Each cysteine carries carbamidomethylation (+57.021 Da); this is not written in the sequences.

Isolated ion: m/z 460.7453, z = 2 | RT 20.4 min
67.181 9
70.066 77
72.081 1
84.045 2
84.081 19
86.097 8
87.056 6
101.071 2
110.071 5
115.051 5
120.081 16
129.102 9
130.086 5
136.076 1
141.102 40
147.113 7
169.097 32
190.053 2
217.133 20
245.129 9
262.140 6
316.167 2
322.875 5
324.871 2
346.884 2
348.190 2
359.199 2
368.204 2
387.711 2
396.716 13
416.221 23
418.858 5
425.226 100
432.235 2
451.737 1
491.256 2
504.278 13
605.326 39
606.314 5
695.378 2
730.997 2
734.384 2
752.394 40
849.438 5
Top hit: APFTK(gg)DK, very high
Modified residues: a diglycine remnant of ubiquitin on K5
Calculated mass: 919.4763 Da
Error: -0.3 ppm
Matched intensity: 83%
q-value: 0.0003
From protein: Nuclear factor erythroid 2-related factor 2 (Nfe2l2, Q60795)
Measured neutral mass: 919.476 Da
Explained peaks: imm(P) at 70.066, imm(K-NH3) at 84.081, imm(F) at 120.081, y(1)-H2O at 129.102, y(1)-NH3 at 130.086, a(2) at 141.102, y(1) at 147.113, b(2) at 169.097, internal PF-CO at 217.133, internal PF at 245.129, y(2) at 262.140, b(3) at 316.167, y(6)-H2O++ at 416.221, y(6)++ at 425.226, p-H2O++ at 451.737, y(3) at 504.278, y(4) at 605.326, y(5)-H2O at 734.384, y(5) at 752.394

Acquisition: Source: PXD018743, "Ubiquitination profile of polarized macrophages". Species: Mus musculus. Sample details: material: macrophages; treatment: lipopolysaccharide; extract: K-ε-GG ubiquitin remnant peptide enrichment. Digest: trypsin. MS2 spectra: HCD, acquired on Q Exactive.